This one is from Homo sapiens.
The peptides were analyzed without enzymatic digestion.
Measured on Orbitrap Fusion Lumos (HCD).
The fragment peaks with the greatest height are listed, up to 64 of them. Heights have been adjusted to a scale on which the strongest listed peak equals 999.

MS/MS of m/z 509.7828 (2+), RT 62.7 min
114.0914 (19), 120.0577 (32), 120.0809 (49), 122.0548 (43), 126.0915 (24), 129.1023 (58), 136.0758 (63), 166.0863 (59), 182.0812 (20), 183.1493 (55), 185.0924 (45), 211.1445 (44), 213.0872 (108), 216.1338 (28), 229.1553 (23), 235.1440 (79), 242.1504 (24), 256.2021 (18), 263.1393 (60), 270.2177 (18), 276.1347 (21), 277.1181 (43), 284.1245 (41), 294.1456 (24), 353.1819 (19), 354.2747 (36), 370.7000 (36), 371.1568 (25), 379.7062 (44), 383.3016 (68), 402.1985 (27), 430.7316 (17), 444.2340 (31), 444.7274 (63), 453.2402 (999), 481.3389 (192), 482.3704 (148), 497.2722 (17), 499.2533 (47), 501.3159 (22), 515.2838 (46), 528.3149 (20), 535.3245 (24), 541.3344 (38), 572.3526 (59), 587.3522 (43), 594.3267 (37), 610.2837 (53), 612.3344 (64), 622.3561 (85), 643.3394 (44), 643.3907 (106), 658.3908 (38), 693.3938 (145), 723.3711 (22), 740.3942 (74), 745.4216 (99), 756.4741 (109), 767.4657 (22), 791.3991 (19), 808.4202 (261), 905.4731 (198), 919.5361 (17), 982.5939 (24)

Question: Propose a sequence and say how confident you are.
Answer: IPDASKLQF (99%)

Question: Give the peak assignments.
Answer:
166.09,y1
294.15,y2
535.32,y4
622.36,y5
693.39,y6
808.42,y7
905.47,y8
453.24,y8^2
211.14,b2
612.33,b6
276.13,y2-H2O
277.12,y2-NH3
791.40,y7-NH3
444.23,y8-H2O^2
444.73,y8-NH3^2
594.33,b6-H2O
183.15,a2
185.09,internal PD-CO
213.09,internal PD
216.13,internal SK
242.15,internal LQ
284.12,internal PDA
371.16,internal PDAS
402.20,internal DASK
499.25,internal PDASK
120.08,imm. F
Probable co-eluting peptide: VYLAAVNRL, charge 2, m/z 509.81; its peaks: b2 263.14, y4 501.32, y5 572.35, y6 643.39, y7 756.47, y8 919.54